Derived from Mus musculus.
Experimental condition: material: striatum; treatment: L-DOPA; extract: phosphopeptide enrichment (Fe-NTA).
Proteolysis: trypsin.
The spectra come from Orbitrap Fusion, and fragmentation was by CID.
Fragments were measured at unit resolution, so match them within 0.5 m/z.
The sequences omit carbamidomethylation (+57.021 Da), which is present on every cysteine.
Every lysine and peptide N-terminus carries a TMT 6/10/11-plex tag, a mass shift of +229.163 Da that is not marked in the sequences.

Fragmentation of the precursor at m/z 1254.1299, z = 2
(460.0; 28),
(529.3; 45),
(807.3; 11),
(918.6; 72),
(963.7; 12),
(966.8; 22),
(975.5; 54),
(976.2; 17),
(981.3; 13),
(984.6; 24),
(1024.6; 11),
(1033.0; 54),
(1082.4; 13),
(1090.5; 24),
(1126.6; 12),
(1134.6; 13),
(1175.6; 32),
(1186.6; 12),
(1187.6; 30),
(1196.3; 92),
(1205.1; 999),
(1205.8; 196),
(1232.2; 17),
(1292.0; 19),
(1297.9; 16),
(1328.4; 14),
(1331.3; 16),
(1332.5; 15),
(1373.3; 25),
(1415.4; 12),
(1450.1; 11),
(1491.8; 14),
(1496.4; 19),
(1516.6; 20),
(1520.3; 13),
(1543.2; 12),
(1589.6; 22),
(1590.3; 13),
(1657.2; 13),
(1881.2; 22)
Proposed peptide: DDS[Phospho]PKEYTDLEVSNK
Confidence: 90%
Close rivals: none
Mods: phosphorylation on S3; Molecular formula: C97[13C]12H175N21[15N]3O40P; Monoisotopic mass: 2506.2449 Da; Precursor mass error: +0.2 ppm; Bond coverage: 3 of 14
Peak identities: 918.6 = y6 | 1881.2 = y12 | 460.0 = b2 | 1589.6 = b9 | 975.5 = y13-H3PO4^2 | 1033.0 = y14-H3PO4^2 | 529.3 = b3-H3PO4 | 1491.8 = b9-H3PO4 | 1205.1 = precursor-H3PO4^2